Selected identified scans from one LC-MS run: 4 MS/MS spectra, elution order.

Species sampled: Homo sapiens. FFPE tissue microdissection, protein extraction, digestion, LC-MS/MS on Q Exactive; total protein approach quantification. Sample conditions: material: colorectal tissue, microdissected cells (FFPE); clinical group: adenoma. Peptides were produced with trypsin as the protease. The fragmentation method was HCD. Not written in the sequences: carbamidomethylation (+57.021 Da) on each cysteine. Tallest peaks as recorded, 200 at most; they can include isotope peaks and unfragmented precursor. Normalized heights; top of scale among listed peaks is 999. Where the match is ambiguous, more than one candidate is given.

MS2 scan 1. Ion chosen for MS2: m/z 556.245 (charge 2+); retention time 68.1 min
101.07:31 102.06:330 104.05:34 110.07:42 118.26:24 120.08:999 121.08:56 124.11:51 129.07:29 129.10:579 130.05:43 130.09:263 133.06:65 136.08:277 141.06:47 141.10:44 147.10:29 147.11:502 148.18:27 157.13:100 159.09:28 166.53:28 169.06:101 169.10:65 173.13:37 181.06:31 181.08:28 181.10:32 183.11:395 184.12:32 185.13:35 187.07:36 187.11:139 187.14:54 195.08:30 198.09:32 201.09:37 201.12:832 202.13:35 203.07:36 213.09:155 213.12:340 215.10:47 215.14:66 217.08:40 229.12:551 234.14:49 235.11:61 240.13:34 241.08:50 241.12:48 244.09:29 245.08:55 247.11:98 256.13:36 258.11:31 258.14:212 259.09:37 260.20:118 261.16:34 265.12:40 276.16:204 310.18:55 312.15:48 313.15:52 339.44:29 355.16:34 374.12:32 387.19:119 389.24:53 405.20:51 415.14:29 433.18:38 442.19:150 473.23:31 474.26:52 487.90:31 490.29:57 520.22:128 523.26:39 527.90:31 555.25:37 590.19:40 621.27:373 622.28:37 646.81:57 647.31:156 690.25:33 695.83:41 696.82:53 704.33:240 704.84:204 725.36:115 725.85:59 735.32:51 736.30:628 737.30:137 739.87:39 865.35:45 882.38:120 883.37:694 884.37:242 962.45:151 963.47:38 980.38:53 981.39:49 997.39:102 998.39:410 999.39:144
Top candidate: LDFN(deam)TDEEK
Match probability: 0.99
Fragment annotation: immonium E = 102.06, immonium F = 120.08, immonium F isotope = 121.08, y1-18 = 129.10, y1-17 = 130.09, y1 = 147.11, a2 = 201.12, a2 isotope = 202.13, N(deam)T internal = 217.08, b2 = 229.12, EE-18 internal = 241.08, DE internal = 245.08, y2-18 = 258.14, EE internal = 259.09, y2 = 276.16, DEE internal = 374.12, y3-18 = 387.19, y3 = 405.20, y7-18^2+ = 433.18, y7^2+ = 442.19, y4 = 520.22, y5 = 621.27, y5 isotope = 622.28, y6 = 736.30, y6 isotope = 737.30, y7-18 = 865.35, y7 = 883.37, y7 isotope = 884.37, y8-18 = 980.38, y8-18 isotope = 981.39, y8 = 998.39

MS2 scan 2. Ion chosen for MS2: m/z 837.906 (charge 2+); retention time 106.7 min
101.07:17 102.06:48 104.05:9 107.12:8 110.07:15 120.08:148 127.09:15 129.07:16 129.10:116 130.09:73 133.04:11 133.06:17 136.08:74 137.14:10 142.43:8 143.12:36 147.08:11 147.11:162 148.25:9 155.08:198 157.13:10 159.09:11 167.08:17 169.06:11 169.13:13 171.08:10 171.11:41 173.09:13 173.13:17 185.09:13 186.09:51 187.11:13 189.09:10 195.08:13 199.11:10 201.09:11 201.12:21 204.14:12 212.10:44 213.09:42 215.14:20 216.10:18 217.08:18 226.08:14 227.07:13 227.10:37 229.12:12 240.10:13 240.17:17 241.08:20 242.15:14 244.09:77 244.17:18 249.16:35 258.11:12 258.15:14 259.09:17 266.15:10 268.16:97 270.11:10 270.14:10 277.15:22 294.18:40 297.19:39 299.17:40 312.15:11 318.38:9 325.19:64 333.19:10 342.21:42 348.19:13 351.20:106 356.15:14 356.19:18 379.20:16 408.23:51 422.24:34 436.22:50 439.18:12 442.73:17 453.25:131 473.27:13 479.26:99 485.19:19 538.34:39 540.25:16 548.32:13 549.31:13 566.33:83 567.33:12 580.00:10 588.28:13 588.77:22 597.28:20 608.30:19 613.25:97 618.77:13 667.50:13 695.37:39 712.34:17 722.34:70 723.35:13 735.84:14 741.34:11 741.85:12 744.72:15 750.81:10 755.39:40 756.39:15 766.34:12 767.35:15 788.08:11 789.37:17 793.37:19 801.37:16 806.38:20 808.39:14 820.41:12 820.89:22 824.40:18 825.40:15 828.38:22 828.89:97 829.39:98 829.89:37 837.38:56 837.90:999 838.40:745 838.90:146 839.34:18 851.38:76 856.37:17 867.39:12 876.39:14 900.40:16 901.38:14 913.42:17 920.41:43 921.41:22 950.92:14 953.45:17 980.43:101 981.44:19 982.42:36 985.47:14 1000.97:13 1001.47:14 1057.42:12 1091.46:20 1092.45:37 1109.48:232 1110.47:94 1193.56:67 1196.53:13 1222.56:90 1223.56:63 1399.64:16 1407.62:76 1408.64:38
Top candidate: PGLGQIEEENEGAGFK
Match probability: 0.99
Fragment annotation: immonium Q = 101.07, immonium E = 102.06, immonium F = 120.08, a2 = 127.09, GA internal = 129.07, y1-18 = 129.10, y1-17 = 130.09, GL-28 internal = 143.12, y1 = 147.11, b2 = 155.08, GL internal = 171.11, GQ internal = 186.09, EN-28 internal = 216.10, EN-18 internal = 226.08, EGA-18 internal = 240.10, a3 = 240.17, EE-18 internal = 241.08, QI internal = 242.15, EN internal = 244.09, EGA internal = 258.11, EE internal = 259.09, b3 = 268.16, y2-17 = 277.15, y2 = 294.18, a4 = 297.19, LGQ internal = 299.17, b4 = 325.19, y3-18 = 333.19, y3 = 351.20, GLGQ internal = 356.19, y4 = 422.24, b5-17 = 436.22, b5 = 453.25, y5 = 479.26, a6 = 538.34, b6-18 = 548.32, b6-17 = 549.31, b6 = 566.33, b6 isotope = 567.33, y6 = 608.30, b7 = 695.37, y7 = 722.34, y15^2+ = 789.37, b8 = 824.40, b8 isotope = 825.40, parent-18^2+ = 828.89, parent-18^2+ isotope = 829.39, parent-18^2+ 2nd isotope = 829.89, parent^2+ = 837.90, parent^2+ isotope = 838.40, parent^2+ 2nd isotope = 838.90, y8 = 851.38, b9 = 953.45, y9 = 980.43, y9 isotope = 981.44, y10-18 = 1091.46, y10-17 = 1092.45, y10 = 1109.48, y10 isotope = 1110.47, b11 = 1196.53, y11 = 1222.56, y11 isotope = 1223.56, y13 = 1407.62

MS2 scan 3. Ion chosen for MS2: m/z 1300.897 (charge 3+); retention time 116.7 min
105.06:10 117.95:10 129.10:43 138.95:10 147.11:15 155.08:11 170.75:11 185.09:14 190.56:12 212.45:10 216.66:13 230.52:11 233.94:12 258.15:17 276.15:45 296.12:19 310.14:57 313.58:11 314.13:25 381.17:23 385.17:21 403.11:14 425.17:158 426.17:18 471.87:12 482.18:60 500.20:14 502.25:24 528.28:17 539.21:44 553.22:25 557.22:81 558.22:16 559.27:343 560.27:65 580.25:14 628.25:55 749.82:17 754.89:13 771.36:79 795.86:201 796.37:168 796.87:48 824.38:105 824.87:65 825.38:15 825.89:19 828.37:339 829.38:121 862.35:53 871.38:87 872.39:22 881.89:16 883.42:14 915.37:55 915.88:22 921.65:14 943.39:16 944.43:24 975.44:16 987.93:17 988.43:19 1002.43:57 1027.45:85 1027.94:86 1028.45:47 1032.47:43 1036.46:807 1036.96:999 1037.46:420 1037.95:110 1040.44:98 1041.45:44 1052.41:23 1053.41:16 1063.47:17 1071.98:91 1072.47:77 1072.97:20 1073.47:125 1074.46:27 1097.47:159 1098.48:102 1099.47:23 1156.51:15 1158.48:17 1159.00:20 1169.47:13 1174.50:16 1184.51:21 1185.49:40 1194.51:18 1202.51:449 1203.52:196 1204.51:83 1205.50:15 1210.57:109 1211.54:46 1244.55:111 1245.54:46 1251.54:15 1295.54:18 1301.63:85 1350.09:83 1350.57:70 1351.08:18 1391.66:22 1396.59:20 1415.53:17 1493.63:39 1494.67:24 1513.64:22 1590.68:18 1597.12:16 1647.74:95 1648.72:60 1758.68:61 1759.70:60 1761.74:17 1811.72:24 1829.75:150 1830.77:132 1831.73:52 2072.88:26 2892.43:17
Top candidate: EELRGGGGDMAEPSEAGDAPPDDGPPGELGPDGPDGPEEK
Match probability: 0.99
Fragment annotation: y1-18 = 129.10, y1 = 147.11, GP internal = 155.08, PS internal = 185.09, y2-18 = 258.15, y2 = 276.15, EPS-18 internal = 296.12, PPD internal = 310.14, EPS internal = 314.13, DAPP internal = 381.17, AEPS internal = 385.17, PPDD internal = 425.17, PPDD internal isotope = 426.17, PPDDG internal = 482.18, y4 = 502.25, b4 = 528.28, PDGPDG internal = 539.21, PSEAGD internal = 557.22, PSEAGD internal isotope = 558.22, y5 = 559.27, y5 isotope = 560.27, b15-17^2+ = 749.82, y7 = 771.36, y16^2+ = 795.86, y16^2+ isotope = 796.37, y16^2+ 2nd isotope = 796.87, y17^2+ = 824.38, y17^2+ isotope = 824.87, y17^2+ 2nd isotope = 825.38, y8 = 828.37, y8 isotope = 829.38, b9 = 871.38, b9 isotope = 872.39, y18^2+ = 881.89, b19^2+ = 915.37, b19^2+ isotope = 915.88, y9 = 943.39, y20^2+ = 987.93, y20^2+ isotope = 988.43, b10 = 1002.43, y21-18^2+ = 1027.45, y21-18^2+ isotope = 1027.94, y21-18^2+ 2nd isotope = 1028.45, y21^2+ = 1036.46, y21^2+ isotope = 1036.96, y21^2+ 2nd isotope = 1037.46, y21^2+ 3rd isotope = 1037.95, y10 = 1040.44, y10 isotope = 1041.45, y22-17^2+ = 1063.47, y22^2+ = 1071.98, y22^2+ isotope = 1072.47, y22^2+ 2nd isotope = 1072.97, b11 = 1073.47, y11 = 1097.47, y11 isotope = 1098.48, y11 2nd isotope = 1099.47, b12-18 = 1184.51, b12-17 = 1185.49, b12 = 1202.51, b12 isotope = 1203.52, y12 = 1210.57, y28^2+ = 1350.09, y14 = 1396.59, y17 = 1647.74, b19-18 = 1811.72, b19 = 1829.75, b19 isotope = 1830.77

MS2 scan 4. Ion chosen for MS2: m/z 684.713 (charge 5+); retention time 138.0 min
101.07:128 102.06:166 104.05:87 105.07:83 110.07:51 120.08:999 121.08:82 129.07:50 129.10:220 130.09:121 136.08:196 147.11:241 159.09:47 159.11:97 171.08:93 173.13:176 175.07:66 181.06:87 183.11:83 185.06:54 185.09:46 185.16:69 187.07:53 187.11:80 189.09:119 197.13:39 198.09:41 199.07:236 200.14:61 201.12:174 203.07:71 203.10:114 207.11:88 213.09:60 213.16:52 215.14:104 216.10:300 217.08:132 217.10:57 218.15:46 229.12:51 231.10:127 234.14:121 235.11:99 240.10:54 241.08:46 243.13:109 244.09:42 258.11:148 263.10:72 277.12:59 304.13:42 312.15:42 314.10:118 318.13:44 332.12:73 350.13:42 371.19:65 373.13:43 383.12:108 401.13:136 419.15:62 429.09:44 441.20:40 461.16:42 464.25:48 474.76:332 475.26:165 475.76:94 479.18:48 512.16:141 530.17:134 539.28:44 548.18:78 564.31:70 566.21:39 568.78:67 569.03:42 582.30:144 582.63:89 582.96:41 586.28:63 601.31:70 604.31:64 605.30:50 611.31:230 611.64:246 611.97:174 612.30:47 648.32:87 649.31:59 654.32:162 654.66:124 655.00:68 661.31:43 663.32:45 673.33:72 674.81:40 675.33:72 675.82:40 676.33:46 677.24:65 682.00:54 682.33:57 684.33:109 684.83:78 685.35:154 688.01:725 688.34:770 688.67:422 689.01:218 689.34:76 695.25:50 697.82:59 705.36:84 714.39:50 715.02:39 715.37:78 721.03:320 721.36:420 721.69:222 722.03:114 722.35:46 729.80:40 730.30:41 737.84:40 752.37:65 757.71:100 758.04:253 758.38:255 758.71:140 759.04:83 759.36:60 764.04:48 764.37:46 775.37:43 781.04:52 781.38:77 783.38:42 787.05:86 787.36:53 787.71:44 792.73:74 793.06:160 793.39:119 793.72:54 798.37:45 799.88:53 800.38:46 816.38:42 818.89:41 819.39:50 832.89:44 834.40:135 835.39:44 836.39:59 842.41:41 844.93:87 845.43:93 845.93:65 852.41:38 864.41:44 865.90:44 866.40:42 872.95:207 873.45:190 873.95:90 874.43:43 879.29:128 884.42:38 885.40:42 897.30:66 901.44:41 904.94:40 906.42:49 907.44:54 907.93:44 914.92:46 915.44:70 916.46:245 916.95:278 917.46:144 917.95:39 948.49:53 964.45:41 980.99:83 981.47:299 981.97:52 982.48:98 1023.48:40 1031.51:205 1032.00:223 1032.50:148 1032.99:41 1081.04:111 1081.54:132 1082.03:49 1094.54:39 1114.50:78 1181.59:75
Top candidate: ESDSEFDSFSQVTESPVGREEEPHLHMVSK
Match probability: 0.99
Fragment annotation: immonium Q = 101.07, a1 = 102.06, immonium M = 104.05, immonium H = 110.07, immonium F = 120.08, immonium F isotope = 121.08, y1-18 = 129.10, y1-17 = 130.09, y1 = 147.11, VS-28 internal = 159.11, VT-28 internal = 173.13, SD-28 internal = 175.07, VT-18 internal = 183.11, SD-18 internal = 185.06, SP internal = 185.09, VS internal = 187.11, a2 = 189.09, PV internal = 197.13, SQ-18 internal = 198.09, b2-18 = 199.07, VT internal = 201.12, SD internal = 203.07, TE-28 internal = 203.10, SF-28 internal = 207.11, TE-18 internal = 213.09, SQ internal = 216.10, b2 = 217.08, SF-18 internal = 217.10, TE internal = 231.10, y2 = 234.14, SF internal = 235.11, FD internal = 263.10, EF internal = 277.12, b3-18 = 314.10, TES internal = 318.13, FDS internal = 350.13, b4-18 = 401.13, y4 = 464.25, y8^2+ = 474.76, y8^2+ isotope = 475.26, y8^2+ 2nd isotope = 475.76, DSEF internal = 479.18, b5-18 = 530.17, y9^2+ = 539.28, b5 = 548.18, y15^3+ = 582.30, y15^3+ isotope = 582.63, y15^3+ 2nd isotope = 582.96, y5 = 601.31, y16^3+ = 611.31, y16^3+ isotope = 611.64, y16^3+ 2nd isotope = 611.97, y17^3+ = 654.32, y17^3+ isotope = 654.66, y17^3+ 2nd isotope = 655.00, b6-18 = 677.24, y18^3+ = 688.01, y18^3+ isotope = 688.34, y18^3+ 2nd isotope = 688.67, y18^3+ 3rd isotope = 689.01, b6 = 695.25, y6 = 714.39, PHLHMV internal = 715.37, y19^3+ = 721.03, y19^3+ isotope = 721.36, y19^3+ 2nd isotope = 721.69, y19^3+ 3rd isotope = 722.03, y21^3+ = 792.73, y21^3+ isotope = 793.06, y21^3+ 2nd isotope = 793.39, y21^3+ 3rd isotope = 793.72, y15^2+ = 872.95, y15^2+ isotope = 873.45, y15^2+ 2nd isotope = 873.95, b8-18 = 879.29, y16^2+ = 916.46, y8 = 948.49, y17^2+ = 980.99, y18^2+ = 1031.51, y18^2+ isotope = 1032.00, y18^2+ 2nd isotope = 1032.50, y19^2+ = 1081.04, y19^2+ isotope = 1081.54